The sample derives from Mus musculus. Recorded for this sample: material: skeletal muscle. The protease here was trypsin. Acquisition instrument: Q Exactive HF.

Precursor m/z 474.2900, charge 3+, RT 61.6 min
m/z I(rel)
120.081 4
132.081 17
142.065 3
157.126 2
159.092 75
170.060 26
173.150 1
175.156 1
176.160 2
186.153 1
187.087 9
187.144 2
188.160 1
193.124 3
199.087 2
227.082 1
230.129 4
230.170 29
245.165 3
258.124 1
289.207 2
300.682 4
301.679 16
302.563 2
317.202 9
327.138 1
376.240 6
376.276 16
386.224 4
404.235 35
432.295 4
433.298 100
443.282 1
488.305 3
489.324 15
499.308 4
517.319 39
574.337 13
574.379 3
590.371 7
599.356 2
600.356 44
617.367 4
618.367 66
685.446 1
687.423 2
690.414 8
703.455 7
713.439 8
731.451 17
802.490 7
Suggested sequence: (tmt)-SSITLAWGK(tmt)
Reliability: 0.90
Competing matches: none close
Precursor error: -0.7 ppm
Bond coverage: 8 of 8
Measured neutral mass: 1419.848 Da
Residues the ladder does not order: none
Marked peaks:
* 159.092 = imm W
* 230.129 = int AW-CO
* 230.170 = cleaved tag
* 258.124 = int AW
* 289.207 = a1
* 301.679 = y3-NH3^2
* 317.202 = b1
* 376.240 = a2
* 376.276 = y1
* 386.224 = b2-H2O
* 404.235 = b2
* 433.298 = y2
* 489.324 = a3
* 499.308 = b3-H2O
* 517.319 = b3
* 590.371 = a4
* 600.356 = b4-H2O
* 618.367 = b4
* 690.414 = y4
* 703.455 = a5
* 713.439 = b5-H2O
* 731.451 = b5
* 802.490 = b6